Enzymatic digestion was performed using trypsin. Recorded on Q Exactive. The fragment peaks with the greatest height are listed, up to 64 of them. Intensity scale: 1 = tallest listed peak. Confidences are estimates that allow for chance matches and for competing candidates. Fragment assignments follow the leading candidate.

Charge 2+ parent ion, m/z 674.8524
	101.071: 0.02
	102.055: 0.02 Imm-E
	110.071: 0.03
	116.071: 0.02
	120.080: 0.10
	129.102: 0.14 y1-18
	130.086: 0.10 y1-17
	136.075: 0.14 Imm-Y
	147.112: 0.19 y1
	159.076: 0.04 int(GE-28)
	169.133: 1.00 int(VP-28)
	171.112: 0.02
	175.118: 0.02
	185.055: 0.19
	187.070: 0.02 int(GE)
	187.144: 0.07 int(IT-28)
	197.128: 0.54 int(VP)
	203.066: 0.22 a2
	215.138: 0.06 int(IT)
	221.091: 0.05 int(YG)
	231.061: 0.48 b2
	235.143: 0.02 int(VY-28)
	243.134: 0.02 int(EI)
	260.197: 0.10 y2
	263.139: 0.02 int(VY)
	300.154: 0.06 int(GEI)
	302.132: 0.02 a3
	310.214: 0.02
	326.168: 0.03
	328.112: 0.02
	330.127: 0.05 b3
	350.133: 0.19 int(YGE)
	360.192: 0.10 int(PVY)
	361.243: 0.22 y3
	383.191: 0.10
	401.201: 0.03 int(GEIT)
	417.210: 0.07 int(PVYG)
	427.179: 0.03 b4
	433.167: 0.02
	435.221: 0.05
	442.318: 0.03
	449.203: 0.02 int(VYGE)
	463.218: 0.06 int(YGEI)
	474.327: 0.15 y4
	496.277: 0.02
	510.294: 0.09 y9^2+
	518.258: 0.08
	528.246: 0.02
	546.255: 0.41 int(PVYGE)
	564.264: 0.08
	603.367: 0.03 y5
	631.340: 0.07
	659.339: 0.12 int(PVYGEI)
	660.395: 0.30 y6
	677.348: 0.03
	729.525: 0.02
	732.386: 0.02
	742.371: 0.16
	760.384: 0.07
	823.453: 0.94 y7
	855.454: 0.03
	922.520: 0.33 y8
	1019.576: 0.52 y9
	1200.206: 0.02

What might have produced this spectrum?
{"N[+0.9840]DVPVYGEITLK": "98%"}

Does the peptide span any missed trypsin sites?
No, none.

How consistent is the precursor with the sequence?
Calc. m/z 674.8534, error -1.4 ppm.